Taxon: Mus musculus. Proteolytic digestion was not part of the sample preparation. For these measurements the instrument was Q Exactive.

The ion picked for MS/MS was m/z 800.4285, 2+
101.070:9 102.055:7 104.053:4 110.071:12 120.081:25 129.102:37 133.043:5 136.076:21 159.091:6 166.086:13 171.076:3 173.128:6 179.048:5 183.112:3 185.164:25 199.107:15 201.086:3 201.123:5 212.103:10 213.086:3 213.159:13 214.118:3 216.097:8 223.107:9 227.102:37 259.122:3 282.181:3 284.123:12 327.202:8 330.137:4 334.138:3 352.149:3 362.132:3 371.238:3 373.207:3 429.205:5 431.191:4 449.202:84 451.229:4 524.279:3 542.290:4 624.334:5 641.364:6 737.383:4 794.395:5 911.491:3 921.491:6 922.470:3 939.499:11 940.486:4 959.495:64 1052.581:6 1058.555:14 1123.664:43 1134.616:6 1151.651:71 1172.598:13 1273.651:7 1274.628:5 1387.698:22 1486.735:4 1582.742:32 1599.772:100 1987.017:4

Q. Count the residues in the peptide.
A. The peptide has 15 residues.

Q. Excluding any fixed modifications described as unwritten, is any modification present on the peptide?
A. No, none.

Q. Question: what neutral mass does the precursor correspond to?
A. Using (m/z − 1.00728) × 2, the mass is 1598.842 Da.

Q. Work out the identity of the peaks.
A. 166.086 [y1 +F] | 223.107 [y2 +G] | 352.149 [y3 +E] | 449.202 [y4 +P] | 959.495 [y9] | 1058.555 [y10 +V] | 1172.598 [y11 +N] | 1273.651 [y12 +T] | 1387.698 [y13 +N] | 213.159 [b2 +IV] | 327.202 [b3 +N] | 542.290 [b5 +TN] | 641.364 [b6 +V] | 1052.581 [b10] | 1151.651 [b11 +V] | 334.138 [y3-H2O] | 431.191 [y4-H2O] | 524.279 [b5-H2O] | 624.334 [b6-NH3] | 1134.616 [b11-NH3] | 185.164 [a2] | 199.107 [internal PE-CO] | 214.118 [internal VN] | 216.097 [internal NT] | 227.102 [internal PE] | 284.123 [internal PEG] | 330.137 [internal NTN] | 429.205 [internal VNTN] | 102.055 [E immonium] | 120.081 [F immonium]

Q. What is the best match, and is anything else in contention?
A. IVNTNVPRASVPEGF - 0.99

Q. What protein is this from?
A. Macrophage migration inhibitory factor (Mif, P34884), residues 5 to 19.

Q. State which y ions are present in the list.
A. y1, y2, y3, y4, y9, y10, y11, y12 and y13.

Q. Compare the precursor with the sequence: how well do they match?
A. Against the calculated m/z of 800.4281, the error is +0.5 ppm.

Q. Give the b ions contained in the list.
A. b2, b3, b5, b6, b10 and b11.